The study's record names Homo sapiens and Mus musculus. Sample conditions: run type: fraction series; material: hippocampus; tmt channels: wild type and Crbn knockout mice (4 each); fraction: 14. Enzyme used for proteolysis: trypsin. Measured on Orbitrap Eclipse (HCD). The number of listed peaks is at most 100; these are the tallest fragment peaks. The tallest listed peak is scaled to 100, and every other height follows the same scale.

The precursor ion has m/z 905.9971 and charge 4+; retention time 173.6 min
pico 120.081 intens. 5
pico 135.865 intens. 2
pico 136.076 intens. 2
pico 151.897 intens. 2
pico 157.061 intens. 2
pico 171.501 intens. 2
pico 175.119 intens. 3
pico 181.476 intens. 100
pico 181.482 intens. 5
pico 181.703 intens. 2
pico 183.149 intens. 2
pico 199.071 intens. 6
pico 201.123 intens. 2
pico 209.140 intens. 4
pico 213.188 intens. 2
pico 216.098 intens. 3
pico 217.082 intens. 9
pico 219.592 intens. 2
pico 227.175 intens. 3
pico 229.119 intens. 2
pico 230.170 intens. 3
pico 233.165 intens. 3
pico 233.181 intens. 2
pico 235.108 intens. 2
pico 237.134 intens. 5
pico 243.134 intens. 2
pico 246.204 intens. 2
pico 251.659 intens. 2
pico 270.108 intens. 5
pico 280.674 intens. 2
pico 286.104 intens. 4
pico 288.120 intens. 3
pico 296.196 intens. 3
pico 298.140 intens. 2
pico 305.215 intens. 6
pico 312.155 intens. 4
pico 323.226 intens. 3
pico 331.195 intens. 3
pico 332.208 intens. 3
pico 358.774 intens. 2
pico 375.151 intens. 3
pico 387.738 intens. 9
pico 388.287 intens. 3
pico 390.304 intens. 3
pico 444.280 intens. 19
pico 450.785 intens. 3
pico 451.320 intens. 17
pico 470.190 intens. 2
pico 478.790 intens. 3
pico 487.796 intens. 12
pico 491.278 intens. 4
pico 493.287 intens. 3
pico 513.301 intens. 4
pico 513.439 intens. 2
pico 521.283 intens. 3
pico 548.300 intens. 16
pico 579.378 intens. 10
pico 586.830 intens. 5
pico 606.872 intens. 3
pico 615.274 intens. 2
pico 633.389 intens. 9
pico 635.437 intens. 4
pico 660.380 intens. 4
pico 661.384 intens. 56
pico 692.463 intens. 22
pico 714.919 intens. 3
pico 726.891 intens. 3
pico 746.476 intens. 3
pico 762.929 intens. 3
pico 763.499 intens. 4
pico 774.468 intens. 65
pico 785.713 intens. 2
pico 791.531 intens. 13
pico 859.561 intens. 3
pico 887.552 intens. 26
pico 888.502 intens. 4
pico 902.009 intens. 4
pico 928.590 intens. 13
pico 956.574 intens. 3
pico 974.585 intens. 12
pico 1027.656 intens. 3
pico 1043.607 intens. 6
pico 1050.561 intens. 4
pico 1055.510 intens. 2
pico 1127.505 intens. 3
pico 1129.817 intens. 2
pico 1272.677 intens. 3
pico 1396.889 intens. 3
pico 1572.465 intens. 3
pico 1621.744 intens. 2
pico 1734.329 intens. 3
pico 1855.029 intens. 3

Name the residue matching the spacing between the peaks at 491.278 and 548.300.
The interval measures 57.022 and matches glycine (G), residue mass 57.021.

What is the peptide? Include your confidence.
[TMTpro]-GEGILISSEASELLDFIDSQGQVHVIQK[TMTpro] 99%

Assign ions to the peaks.
451.320: y(1), 579.378: y(2), 692.463: y(3), 791.531: y(4), 928.590: y(5), 1027.656: y(6), 606.872: y(8) 2+, 902.009: y(13) 2+, 491.278: b(2), 548.300: b(3), 661.384: b(4), 774.468: b(5), 887.552: b(6), 974.585: b(7), 762.929: y(11)-H2O 2+, 956.574: b(7)-H2O, 1043.607: b(8)-H2O, 633.389: a(4), 746.476: a(5), 859.561: a(6), 199.071: SE-H2O internal, 201.123: IS internal, 209.140: VH-CO internal, 216.098: SQ internal, 217.082: SE internal, 227.175: IL internal, 229.119: LD internal, 237.134: VH internal, 243.134: EL internal, 270.108: SEA-H2O internal, 288.120: SEA internal, 375.151: SSEA internal, 120.081: immonium F, 305.215: tag ion

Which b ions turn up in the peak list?
b2, b3, b4, b5, b6 and b7.

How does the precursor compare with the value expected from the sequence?
The calculated m/z equals 905.9971; accordingly, the error equals 0.0 ppm.

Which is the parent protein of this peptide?
Tubulin--tyrosine ligase (Ttl, P38585, Mus musculus), residues 157 to 184.